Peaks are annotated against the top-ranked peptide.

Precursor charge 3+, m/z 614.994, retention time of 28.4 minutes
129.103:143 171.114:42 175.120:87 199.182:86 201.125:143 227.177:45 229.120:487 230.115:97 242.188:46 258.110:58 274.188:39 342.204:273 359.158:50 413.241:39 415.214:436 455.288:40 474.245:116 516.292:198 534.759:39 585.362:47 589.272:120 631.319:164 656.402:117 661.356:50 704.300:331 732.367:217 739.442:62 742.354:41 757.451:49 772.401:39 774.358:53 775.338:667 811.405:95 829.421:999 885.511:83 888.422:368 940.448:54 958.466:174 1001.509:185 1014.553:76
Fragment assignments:
y1	175.12
y2	274.19
y4	516.29
y5	631.32
y6	732.37
y7	829.42
y7^2	415.21
y8	958.47
b2	242.19
b5	585.36
b6	656.40
b7	757.45
b8	885.51
b9	1014.55
y7-H2O	811.41
y8-H2O	940.45
y9-H2O^2	534.76
b7-H2O	739.44
TQ internal	230.12
QE internal	258.11
TQE internal	359.16
Plausible peptides:
* LKETLATQEPTDNQVR (confidence 99%)
Molecular formula: C77H131N23O29
Calculated mass: 1841.9483 Da
Explained intensity: 49%
Bonds covered: 11 of 15

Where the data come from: This one is from Homo sapiens. MS2 fragmentation method: HCD.